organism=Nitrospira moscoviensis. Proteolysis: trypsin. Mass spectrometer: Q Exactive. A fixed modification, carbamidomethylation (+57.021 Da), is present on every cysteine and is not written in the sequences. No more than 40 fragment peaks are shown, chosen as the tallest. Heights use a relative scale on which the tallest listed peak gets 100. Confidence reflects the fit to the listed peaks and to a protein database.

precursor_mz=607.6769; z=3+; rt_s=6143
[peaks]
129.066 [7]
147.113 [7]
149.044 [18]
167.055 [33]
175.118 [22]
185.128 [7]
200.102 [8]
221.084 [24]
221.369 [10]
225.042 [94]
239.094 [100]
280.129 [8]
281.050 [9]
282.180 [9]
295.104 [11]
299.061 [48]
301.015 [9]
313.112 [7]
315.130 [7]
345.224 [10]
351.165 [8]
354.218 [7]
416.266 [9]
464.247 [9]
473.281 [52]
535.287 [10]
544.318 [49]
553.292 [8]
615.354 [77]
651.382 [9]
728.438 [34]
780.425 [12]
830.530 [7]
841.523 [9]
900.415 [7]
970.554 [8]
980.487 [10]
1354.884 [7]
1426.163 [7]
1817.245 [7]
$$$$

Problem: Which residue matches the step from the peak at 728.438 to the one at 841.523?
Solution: A residue mass of 113.084, that of leucine or isoleucine (L/I), matches the observed gap of 113.085.

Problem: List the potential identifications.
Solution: EAPALALGQELLAAGAAVR [almost certain, 99%]

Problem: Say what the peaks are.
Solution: y(1) (175.118), y(3) (345.224), y(4) (416.266), y(5) (473.281), y(6) (544.318), y(7) (615.354), y(8) (728.438), y(9) (841.523), y(10) (970.554), b(6) (553.292), b(10) (980.487), b(3)-H2O (280.129), b(4)-H2O (351.165), b(5)-H2O (464.247), b(6)-H2O (535.287), AG internal (129.066), AL internal (185.128), AAG internal (200.102), PAL internal (282.180), GQE internal (315.130)

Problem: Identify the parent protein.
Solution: UDP-glucose 6-dehydrogenase (udg, A0A0K2GIT0), residues 331 to 349.

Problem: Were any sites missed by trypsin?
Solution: No.

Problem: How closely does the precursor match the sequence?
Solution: The error is -3.7 ppm, given a calculated m/z of 607.6791.

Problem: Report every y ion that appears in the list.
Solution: y1, y3, y4, y5, y6, y7, y8, y9 and y10.